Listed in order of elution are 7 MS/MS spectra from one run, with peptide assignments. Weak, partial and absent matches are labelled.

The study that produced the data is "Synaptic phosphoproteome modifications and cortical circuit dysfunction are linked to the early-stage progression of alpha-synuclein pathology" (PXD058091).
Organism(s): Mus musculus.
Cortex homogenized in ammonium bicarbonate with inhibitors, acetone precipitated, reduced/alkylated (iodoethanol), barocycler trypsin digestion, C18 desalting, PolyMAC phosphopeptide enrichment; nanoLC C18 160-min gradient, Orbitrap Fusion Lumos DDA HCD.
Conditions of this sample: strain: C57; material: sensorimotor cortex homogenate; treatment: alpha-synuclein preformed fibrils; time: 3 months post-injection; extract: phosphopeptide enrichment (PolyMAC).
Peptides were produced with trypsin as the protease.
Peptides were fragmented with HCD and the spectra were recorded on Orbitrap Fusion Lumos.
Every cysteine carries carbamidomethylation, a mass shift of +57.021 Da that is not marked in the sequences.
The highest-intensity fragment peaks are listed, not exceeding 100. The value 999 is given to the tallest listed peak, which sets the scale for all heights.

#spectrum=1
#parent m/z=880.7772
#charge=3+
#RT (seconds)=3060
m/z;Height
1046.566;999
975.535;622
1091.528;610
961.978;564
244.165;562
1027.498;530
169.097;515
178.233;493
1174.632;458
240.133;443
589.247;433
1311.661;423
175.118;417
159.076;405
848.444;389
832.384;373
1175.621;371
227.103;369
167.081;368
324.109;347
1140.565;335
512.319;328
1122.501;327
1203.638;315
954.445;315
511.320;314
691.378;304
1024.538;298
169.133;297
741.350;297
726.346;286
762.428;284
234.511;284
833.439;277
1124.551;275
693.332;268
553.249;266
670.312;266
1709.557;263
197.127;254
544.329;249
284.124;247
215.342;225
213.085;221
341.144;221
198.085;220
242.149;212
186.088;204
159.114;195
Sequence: RS[Phospho]PVSPQLQQQHQAAAAAFLQQR (confidence 0.70) or RSPVS[Phospho]PQLQQQHQAAAAAFLQQR (confidence 0.20)
Positional isomers that this scan does not fully resolve.
Measured neutral mass: 2639.310 Da
Explained peaks, assuming the first:
y1 175.12
y4 544.33
y5 691.38
y6 762.43
y9 975.54
y10 1046.57
y11 1174.63
y15++ 848.44
b2 324.11
b7 832.38
b5-H2O 589.25

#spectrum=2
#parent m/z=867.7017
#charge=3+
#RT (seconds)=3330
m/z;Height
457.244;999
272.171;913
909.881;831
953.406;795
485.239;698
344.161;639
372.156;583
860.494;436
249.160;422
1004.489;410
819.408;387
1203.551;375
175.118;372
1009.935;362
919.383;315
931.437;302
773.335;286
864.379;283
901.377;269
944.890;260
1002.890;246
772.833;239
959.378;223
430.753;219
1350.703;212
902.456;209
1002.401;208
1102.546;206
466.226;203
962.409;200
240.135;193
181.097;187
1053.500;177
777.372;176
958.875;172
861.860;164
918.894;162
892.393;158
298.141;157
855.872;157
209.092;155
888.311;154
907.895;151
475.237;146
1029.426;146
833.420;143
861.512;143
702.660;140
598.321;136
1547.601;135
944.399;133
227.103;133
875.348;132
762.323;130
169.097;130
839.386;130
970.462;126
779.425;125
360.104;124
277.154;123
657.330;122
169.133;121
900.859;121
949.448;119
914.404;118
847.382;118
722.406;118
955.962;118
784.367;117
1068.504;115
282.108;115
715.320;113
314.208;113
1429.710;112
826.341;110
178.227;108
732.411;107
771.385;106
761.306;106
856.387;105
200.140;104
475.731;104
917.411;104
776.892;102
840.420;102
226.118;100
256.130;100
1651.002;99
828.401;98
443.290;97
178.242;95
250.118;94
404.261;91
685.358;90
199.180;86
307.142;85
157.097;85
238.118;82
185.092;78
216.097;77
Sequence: [Gln->pyro-Glu]-QPYLLSPAESCPMDHHRCS[Phospho]PR (confidence 0.98)
Intensity explained: 43%
Backbone bonds with an ion: 8 of 20
Measured neutral mass: 2600.083 Da
Explained peaks:
y1 175.12
y2 272.17
y7 1029.43
y15++ 958.88
y16++ 1002.40
b2 209.09
b3 372.16
b4 485.24
b5 598.32
b6 685.36
y5-H3PO4 657.33
y6-NH3 875.35
y7-H3PO4 931.44
y7-H3PO4++ 466.23
y12-H3PO4++ 761.31
y15-H3PO4++ 909.88
y16-H3PO4++ 953.41
y17-H3PO4++ 1009.94
a2 181.10
a3 344.16
a4 457.24
internal-SPA-H2O 238.12
internal-SPA 256.13
internal-PAE 298.14
internal-LLS 314.21
y15++ iso1 959.38

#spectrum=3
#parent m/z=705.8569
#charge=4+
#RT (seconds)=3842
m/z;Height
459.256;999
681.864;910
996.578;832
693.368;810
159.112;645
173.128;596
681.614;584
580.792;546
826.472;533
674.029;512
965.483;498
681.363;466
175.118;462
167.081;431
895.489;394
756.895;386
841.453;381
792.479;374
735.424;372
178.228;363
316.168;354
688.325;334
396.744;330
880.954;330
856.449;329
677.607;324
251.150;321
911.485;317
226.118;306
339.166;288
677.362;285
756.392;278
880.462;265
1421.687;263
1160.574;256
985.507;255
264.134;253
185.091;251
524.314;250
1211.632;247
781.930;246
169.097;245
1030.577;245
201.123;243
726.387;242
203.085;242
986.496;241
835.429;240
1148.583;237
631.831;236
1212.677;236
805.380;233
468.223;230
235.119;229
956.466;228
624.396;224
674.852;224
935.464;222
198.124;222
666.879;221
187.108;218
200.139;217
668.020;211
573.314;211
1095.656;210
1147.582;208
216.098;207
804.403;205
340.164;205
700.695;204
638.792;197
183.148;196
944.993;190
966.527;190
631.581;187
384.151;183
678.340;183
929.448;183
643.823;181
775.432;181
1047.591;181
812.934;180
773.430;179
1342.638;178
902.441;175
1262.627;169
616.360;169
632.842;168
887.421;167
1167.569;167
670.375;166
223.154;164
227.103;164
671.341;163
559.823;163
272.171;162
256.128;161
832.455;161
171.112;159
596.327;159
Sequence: SISKDS[Phospho]LASNIIHLTPQNQPHPSAGK (confidence 0.55) or SIS[Phospho]KDSLASNIIHLTPQNQPHPSAGK (confidence 0.20) or SISKDSLAS[Phospho]NIIHLTPQNQPHPSAGK (confidence 0.10) or S[Phospho]ISKDSLASNIIHLTPQNQPHPSAGK (confidence 0.05)
Positional isomers that this scan does not fully resolve.
Measured neutral mass: 2819.398 Da
Explained peaks, assuming the first:
y5 459.26
y6 596.33
y7 693.37
y9 935.46
y11 1160.57
y11++ 580.79
y14++ 756.39
y15++ 812.93
b2 201.12
y2-NH3 187.11
y8-NH3 804.40
b10-H3PO4 985.51
b13-H3PO4++ 674.85
b15-H3PO4++ 781.93
a2 173.13
precursor-H3PO4++++ 681.36
internal-SAG 216.10
internal-PSA 256.13
internal-PQN 340.16
internal-PQNQ 468.22
precursor-H3PO4++++ iso1 681.61
precursor-H3PO4++++ iso2 681.86
y14++ iso1 756.90

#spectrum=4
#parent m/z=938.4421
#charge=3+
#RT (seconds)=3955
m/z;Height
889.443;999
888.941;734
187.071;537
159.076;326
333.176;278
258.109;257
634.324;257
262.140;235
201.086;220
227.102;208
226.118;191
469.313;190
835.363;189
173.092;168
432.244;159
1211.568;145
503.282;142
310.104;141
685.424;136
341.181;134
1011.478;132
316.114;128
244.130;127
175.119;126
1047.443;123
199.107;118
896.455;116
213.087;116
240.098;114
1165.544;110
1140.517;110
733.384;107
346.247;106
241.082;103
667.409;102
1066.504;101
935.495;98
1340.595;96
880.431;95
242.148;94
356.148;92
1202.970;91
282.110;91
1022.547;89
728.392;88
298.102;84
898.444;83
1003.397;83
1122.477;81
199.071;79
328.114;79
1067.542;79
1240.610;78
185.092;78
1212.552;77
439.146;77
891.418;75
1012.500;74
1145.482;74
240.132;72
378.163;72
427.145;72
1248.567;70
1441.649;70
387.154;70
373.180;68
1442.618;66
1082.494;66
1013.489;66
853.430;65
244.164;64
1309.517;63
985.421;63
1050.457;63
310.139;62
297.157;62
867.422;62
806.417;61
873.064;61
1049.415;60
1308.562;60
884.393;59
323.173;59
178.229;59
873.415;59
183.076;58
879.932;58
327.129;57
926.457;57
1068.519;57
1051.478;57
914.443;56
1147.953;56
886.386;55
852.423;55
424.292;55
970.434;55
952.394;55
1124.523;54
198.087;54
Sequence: KLQVPTPEEMSNLT[Phospho]PESS[Phospho]PELAKK (confidence 0.75) or KLQVPTPEEMSNLTPES[Phospho]S[Phospho]PELAKK (confidence 0.10)
Positional isomers that this scan does not fully resolve.
Measured neutral mass: 2812.304 Da
Explained peaks, assuming the first:
y3 346.25
y6 685.42
y7 852.42
y10 1165.54
b4 469.31
b6 667.41
b9 1022.55
b11 1240.61
b15++ 873.42
y9-NH3 1051.48
y11-H3PO4 1248.57
y12-H2O 1441.65
y12-NH3 1442.62
y16-NH3++ 952.39
b16-H3PO4++ 888.94
b16-H3PO4++ iso1 889.44

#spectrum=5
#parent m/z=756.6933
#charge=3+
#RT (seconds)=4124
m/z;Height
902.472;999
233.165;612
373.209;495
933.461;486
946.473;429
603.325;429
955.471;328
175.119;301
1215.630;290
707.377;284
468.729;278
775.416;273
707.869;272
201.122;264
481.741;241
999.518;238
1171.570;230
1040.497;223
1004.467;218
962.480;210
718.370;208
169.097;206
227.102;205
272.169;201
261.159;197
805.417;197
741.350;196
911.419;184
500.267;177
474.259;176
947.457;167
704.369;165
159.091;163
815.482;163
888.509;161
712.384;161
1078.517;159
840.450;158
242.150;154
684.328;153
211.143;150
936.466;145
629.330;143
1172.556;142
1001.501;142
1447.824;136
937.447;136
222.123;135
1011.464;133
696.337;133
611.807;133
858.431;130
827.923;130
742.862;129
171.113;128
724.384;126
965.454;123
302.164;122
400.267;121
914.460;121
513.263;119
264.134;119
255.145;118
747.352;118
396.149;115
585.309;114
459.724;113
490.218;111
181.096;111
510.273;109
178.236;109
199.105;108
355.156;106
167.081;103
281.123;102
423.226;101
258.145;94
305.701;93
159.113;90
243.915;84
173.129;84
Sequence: IFPDRLSGDTS[Phospho]PPTTPSFPR (confidence 0.70) or IFPDRLSGDT[Phospho]SPPTTPSFPR (confidence 0.20) or IFPDRLS[Phospho]GDTSPPTTPSFPR (confidence 0.05)
Positional isomers that this scan does not fully resolve.
Measured neutral mass: 2267.058 Da
Explained peaks, assuming the first:
y1 175.12
y2 272.17
y5 603.33
y5++ 302.16
y6 704.37
y7 805.42
y8 902.47
y9 999.52
y9++ 500.27
y18++ 1004.47
b2 261.16
b5 629.33
b9 1001.50
y2-NH3 255.15
y5-H2O 585.31
y18-H3PO4++ 955.47
b11-H3PO4 1171.57
a2 233.17
internal-LSG 258.15

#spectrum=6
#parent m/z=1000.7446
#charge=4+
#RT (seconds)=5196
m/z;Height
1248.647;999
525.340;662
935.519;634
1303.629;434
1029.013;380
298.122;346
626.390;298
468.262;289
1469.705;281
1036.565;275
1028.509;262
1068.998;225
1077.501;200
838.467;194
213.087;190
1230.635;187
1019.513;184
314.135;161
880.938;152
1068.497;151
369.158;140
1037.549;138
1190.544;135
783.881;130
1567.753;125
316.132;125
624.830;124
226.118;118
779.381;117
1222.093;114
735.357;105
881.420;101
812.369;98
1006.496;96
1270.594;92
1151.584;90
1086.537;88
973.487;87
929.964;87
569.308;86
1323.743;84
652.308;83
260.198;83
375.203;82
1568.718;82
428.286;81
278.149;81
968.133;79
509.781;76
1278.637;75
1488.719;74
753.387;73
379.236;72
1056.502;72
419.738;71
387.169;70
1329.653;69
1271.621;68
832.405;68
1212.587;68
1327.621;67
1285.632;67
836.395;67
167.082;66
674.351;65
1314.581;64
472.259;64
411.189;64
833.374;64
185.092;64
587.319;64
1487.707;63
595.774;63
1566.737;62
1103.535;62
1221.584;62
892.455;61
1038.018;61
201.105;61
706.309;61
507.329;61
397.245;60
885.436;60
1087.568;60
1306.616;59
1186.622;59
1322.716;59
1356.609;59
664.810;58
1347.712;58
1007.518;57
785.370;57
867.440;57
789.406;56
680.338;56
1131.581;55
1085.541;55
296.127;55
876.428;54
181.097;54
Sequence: IPQEPRPSPEGDPS[Phospho]PPPPPTPMSALVPDTPPDTPPALK (confidence 0.90)
Intensity explained: 67%
Backbone bonds with an ion: 14 of 37
Measured neutral mass: 3998.949 Da
Explained peaks:
y2 260.20
y4 428.29
y5 525.34
y6 626.39
y8 838.47
y8++ 419.74
y9 935.52
y9++ 468.26
y10 1036.57
y11 1151.58
y12 1248.65
y12++ 624.83
y13 1347.71
y13++ 674.35
b10 1131.58
b12 1303.63
b12++ 652.31
b20++ 1077.50
b24++ 1270.59
y10-H2O++ 509.78
y12-H2O 1230.64
b12-H2O 1285.63
b14-H3PO4 1469.71
b14-H3PO4++ 735.36
b15-H3PO4 1566.74
b15-H3PO4++ 783.88
b16-H3PO4++ 832.41
b17-H3PO4++ 880.94
b20-H3PO4++ 1028.51
b20-H2O++ 1068.50
b20-NH3++ 1069.00
b24-H3PO4++ 1221.58
internal-PS-H2O 167.08
internal-PS 185.09
internal-DP 213.09
internal-PQ 226.12
internal-PMS-H2O 298.12
internal-SPE 314.14
internal-PMS 316.13
internal-PPAL 379.24
internal-PMSA 387.17
internal-PSPE 411.19
internal-PPPPPT 587.32
b20-H3PO4++ iso1 1029.01
b24-H3PO4++ iso1 1222.09

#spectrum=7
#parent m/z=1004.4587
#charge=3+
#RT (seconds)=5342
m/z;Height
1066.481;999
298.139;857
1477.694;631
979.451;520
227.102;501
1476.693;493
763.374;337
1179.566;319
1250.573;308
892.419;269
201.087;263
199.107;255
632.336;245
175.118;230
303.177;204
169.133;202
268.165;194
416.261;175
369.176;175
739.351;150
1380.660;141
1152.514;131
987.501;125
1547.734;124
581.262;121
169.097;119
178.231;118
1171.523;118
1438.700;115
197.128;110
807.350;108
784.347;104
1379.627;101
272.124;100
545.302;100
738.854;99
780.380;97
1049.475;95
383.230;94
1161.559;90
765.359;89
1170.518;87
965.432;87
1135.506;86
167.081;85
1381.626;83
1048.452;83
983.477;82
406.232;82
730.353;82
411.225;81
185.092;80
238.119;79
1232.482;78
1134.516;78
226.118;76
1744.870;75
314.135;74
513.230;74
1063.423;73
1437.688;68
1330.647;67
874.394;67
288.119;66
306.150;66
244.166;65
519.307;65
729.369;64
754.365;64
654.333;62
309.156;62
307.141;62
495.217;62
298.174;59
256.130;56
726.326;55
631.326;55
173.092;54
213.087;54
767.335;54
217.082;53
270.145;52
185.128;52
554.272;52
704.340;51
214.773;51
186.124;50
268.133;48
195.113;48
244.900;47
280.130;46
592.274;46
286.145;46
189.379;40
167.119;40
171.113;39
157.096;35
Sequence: AEAESGLGS[Phospho]PTSTPVAPEALSSEMSELGAR (confidence 0.45) or AEAES[Phospho]GLGSPTSTPVAPEALSSEMSELGAR (confidence 0.30) or AEAESGLGSPTST[Phospho]PVAPEALSSEMSELGAR (confidence 0.15) or AEAESGLGSPTS[Phospho]TPVAPEALSSEMSELGAR (confidence 0.05)
Positional isomers that this scan does not fully resolve.
Measured neutral mass: 3010.354 Da
Explained peaks, assuming the first:
y1 175.12
y3 303.18
y4 416.26
y5 545.30
y6 632.34
y7 763.37
y8 892.42
y9 979.45
y10 1066.48
y11 1179.57
y14 1476.69
y14++ 738.85
y15 1547.73
b2 201.09
b3 272.12
y11-H2O 1161.56
y15-H2O++ 765.36
b9-H3PO4 784.35
b13-H3PO4 1170.52
b16-H3PO4 1437.69
a2 173.09
internal-AP 169.10
internal-PV-CO 169.13
internal-GL 171.11
internal-AL 185.13
internal-PV 197.13
internal-PT 199.11
internal-ES 217.08
internal-PE 227.10
internal-PVA 268.17
internal-APE-H2O 280.13
internal-AES 288.12
internal-APE 298.14
internal-TPV 298.17
internal-APEA 369.18
internal-PEAL 411.23
y14++ iso1 739.35
b13-H3PO4 iso1 1171.52
b16-H3PO4 iso1 1438.70
y14 iso1 1477.69